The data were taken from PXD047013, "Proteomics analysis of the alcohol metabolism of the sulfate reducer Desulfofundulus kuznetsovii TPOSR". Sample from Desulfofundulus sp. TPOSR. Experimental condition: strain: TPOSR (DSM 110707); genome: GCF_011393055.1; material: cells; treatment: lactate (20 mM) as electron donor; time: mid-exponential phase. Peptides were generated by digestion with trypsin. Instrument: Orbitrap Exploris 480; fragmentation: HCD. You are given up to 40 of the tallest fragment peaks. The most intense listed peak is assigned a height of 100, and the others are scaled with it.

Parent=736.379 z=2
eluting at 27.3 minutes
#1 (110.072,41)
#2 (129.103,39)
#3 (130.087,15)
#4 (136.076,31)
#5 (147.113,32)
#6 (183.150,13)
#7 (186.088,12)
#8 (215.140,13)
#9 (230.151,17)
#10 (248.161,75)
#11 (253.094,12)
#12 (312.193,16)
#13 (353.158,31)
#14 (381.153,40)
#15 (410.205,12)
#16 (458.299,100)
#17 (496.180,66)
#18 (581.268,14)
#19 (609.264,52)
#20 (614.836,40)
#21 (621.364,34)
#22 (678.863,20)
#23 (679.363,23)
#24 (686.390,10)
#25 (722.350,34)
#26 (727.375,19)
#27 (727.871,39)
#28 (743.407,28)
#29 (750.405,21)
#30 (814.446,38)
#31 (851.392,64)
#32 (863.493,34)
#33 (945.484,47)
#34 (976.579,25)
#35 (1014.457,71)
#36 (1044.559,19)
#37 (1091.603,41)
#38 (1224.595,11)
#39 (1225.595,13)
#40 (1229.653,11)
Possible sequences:
- ELGQVMAGPDIVSR (90%)
Mods: none
Elemental formula: C62H106N18O21S
Precursor neutral mass: 1470.743 Da
Stretches of unproven order: E1-L2, G3-Q4, P9-R14
Marked peaks: 686.390 -> y6; 743.407 -> y7; 814.446 -> y8; 945.484 -> y9; 1044.559 -> y10; 1229.653 -> y12; 410.205 -> b4-H2O; 215.140 -> a2; 727.375 -> precursor-H2O²⁺; 727.871 -> precursor-NH3²⁺